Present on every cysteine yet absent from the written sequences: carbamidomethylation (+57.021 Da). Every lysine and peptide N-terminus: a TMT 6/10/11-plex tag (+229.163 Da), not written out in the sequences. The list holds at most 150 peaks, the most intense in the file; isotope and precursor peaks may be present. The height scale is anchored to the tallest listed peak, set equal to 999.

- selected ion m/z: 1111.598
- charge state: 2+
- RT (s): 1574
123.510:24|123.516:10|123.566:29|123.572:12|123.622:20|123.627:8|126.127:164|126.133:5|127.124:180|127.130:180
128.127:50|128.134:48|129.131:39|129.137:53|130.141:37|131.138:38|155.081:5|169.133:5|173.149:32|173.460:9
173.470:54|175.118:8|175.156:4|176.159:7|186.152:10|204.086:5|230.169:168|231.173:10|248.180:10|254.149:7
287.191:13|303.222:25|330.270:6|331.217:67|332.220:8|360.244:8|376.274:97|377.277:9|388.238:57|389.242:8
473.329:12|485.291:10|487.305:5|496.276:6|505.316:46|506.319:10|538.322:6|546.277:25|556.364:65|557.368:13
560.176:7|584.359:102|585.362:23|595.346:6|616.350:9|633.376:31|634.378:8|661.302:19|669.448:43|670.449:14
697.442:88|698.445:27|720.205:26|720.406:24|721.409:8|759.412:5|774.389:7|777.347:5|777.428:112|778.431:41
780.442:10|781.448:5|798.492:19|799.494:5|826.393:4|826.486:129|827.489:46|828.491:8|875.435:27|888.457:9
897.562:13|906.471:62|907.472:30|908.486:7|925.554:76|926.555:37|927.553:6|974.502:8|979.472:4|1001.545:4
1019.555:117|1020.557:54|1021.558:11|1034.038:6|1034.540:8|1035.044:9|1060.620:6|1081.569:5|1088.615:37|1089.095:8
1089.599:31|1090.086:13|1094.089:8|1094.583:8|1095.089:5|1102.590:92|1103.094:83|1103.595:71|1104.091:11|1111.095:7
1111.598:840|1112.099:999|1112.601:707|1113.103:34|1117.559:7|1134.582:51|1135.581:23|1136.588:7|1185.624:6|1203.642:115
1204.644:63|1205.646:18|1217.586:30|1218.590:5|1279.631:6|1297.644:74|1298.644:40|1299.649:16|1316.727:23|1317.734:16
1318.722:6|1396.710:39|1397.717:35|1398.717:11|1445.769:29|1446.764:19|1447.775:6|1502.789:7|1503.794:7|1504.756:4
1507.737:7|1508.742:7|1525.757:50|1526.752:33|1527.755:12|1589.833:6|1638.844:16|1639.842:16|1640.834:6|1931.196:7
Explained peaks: 126.13 is reporter ion, 126.13 is reporter ion, 127.12 is reporter ion, 127.13 is reporter ion, 128.13 is reporter ion, 128.13 is reporter ion, 129.13 is reporter ion, 129.14 is reporter ion, 130.14 is reporter ion, 131.14 is reporter ion, 155.08 is internal GP, 230.17 is tag ion, 231.17 is tag ion iso1, 254.15 is internal GPV, 303.22 is a1, 331.22 is b1, 332.22 is b1 iso1, 360.24 is a2, 376.27 is y1, 377.28 is y1 iso1, 388.24 is b2, 389.24 is b2 iso1, 485.29 is b3, 487.31 is y2-H2O, 505.32 is y2, 506.32 is y2 iso1, 538.32 is internal PVIEV, 556.36 is a4, 557.37 is a4 iso1, 584.36 is b4, 585.36 is b4 iso1, 616.35 is y3-NH3, 633.38 is y3, 634.38 is y3 iso1, 669.45 is a5, 670.45 is a5 iso1, 697.44 is b5, 698.45 is b5 iso1, 720.41 is y4, 721.41 is y4 iso1, 759.41 is y5-H2O, 777.43 is y5, 778.43 is y5 iso1, 798.49 is a6, 799.49 is a6 iso1, 826.49 is b6, 827.49 is b6 iso1, 828.49 is b6 iso2, 888.46 is y6-H2O, 897.56 is a7, 906.47 is y6, 907.47 is y6 iso1, 925.55 is b7, 926.56 is b7 iso1, 927.55 is b7 iso2, 1001.55 is y7-H2O, 1019.56 is y7, 1020.56 is y7 iso1, 1021.56 is y7 iso2, 1060.62 is a8, 1088.62 is b8, 1102.59 is prec-H2O^2, 1103.09 is prec-H2O^2 iso1, 1103.60 is prec-H2O^2 iso2, 1104.09 is prec-H2O^2 iso3, 1111.60 is prec^2, 1112.10 is prec^2 iso1, 1112.60 is prec^2 iso2, 1113.10 is prec^2 iso3, 1117.56 is y8-NH3, 1134.58 is y8, 1135.58 is y8 iso1, 1136.59 is y8 iso2, 1185.62 is b9-H2O, 1203.64 is b9, 1204.64 is b9 iso1, 1205.65 is b9 iso2, 1279.63 is y9-H2O, 1297.64 is y9, 1298.64 is y9 iso1, 1299.65 is y9 iso2, 1316.73 is b10, 1317.73 is b10 iso1, 1396.71 is y10, 1397.72 is y10 iso1, 1398.72 is y10 iso2, 1445.77 is b11, 1446.76 is b11 iso1, 1447.78 is b11 iso2, 1502.79 is b12, 1503.79 is b12 iso1, 1507.74 is y11-H2O, 1508.74 is y11-H2O iso1, 1525.76 is y11, 1526.75 is y11 iso1, 1527.76 is y11 iso2, 1589.83 is b13, 1638.84 is y12, 1639.84 is y12 iso1, 1640.83 is y12 iso2
Sequences that fit:
  TGPVIEVYDIEGSQEK (prob. 0.99)
Molecular formula: C93[13C]8H162N20[15N]2O33; Theoretical neutral mass: 2221.1884 Da; Organism: Chaetomium thermophilum; Order taken from the database: none

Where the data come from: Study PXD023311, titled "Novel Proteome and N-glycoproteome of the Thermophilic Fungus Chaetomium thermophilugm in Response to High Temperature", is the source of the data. Material from Thermochaetoides thermophila was analysed. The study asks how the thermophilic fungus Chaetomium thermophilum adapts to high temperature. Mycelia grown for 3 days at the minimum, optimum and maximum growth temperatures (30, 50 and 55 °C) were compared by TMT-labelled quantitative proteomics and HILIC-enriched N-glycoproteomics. Experimental condition: strain: CGMCC 3.17990; material: mycelium; medium: CCM medium; time: 3 days growth; temperature: 30, 50 and 55 °C mixed in one TMT set; fraction: 7. Digested with trypsin. MS instrument: Q Exactive Plus | fragmentation: HCD.